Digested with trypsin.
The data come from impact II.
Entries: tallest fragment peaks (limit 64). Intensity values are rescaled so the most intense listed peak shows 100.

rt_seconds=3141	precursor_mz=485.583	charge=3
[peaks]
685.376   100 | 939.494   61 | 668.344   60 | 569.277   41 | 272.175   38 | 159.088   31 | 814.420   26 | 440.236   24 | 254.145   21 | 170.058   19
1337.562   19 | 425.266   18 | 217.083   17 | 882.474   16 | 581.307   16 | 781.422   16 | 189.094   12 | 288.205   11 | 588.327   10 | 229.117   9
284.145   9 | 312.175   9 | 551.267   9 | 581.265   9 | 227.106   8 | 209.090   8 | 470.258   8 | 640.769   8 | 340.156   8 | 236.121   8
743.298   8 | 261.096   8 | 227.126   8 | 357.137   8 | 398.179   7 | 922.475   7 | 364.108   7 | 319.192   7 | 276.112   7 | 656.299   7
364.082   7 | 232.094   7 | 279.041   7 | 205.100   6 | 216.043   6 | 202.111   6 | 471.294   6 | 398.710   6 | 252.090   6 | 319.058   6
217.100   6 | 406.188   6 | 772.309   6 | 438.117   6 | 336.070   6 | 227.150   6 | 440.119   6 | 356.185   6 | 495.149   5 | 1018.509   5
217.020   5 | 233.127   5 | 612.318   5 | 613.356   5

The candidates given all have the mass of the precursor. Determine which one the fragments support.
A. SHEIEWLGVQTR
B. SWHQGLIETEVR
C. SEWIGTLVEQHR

It is C, SEWIGTLVEQHR.

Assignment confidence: firm
Ions assigned: y2 = 312.18, y3 = 440.24, y4 = 569.28, y5 = 668.34, y6 = 781.42, y7 = 882.47, y8 = 939.49, y8(2+) = 470.26, b2 = 217.08, y4-H2O = 551.27, y8-NH3 = 922.48, b6-H2O = 656.30, Imm-W = 159.09